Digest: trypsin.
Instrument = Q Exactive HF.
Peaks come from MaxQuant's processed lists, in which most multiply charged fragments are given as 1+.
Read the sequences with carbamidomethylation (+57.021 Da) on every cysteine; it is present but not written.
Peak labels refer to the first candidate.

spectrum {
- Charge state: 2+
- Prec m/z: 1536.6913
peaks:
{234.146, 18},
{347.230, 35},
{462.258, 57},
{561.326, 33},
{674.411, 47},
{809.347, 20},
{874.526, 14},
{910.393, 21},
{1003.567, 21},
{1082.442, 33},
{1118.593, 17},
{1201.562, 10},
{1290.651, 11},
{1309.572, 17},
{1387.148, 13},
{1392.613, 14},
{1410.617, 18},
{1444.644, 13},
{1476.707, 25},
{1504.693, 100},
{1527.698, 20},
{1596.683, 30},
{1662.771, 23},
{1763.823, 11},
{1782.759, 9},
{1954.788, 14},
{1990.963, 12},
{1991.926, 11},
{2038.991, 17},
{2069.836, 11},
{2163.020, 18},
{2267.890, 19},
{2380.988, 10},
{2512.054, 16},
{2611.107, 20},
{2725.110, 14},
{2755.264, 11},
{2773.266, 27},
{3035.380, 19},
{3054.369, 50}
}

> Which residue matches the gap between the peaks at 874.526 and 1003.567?
The peaks are 129.041 apart, matching glutamate (E) with residue mass 129.043.

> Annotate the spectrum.
234.146 [y2 +SK]; 347.230 [y3 +L]; 462.258 [y4 +D]; 561.326 [y5 +V]; 674.411 [y6 +L]; 874.526 [y8 +SI]; 1003.567 [y9 +E]; 1118.593 [y10 +D]; 1290.651 [y12 +GD]; 1476.707 [y14 +GE]; 1662.771 [y16 +GE]; 1763.823 [y17 +T]; 1990.963 [y19 +NL]; 2163.020 [y21 +GD]; 2773.266 [y27]; 1387.148 [y27++]; 1444.644 [y28++ +D]; 809.347 [b8]; 910.393 [b9 +T]; 1082.442 [b11 +GD]; 1309.572 [b13 +NL]; 1410.617 [b14 +T]; 1596.683 [b16 +GE]; 1782.759 [b18 +GE]; 1954.788 [b20 +GD]; 2069.836 [b21 +D]; 2512.054 [b25]; 2611.107 [b26 +V]; 2755.264 [y27-H2O]; 1392.613 [b14-H2O]; 2267.890 [b23-H2O]; 2380.988 [b24-H2O]; 1527.698 [parent-H2O++]

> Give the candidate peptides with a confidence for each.
SPDGSVEHTGDNLTGEGEGDDESILVDLSK
Assignment confidence: almost certain

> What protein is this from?
General stress protein 16U (yceD9, A0ABY3ZC75), residues 67 to 96.

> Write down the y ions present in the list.
y2, y3, y4, y5, y6, y8, y9, y10, y12, y14, y16, y17, y19, y21, y27 and y28.

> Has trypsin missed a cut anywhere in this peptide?
The peptide contains none.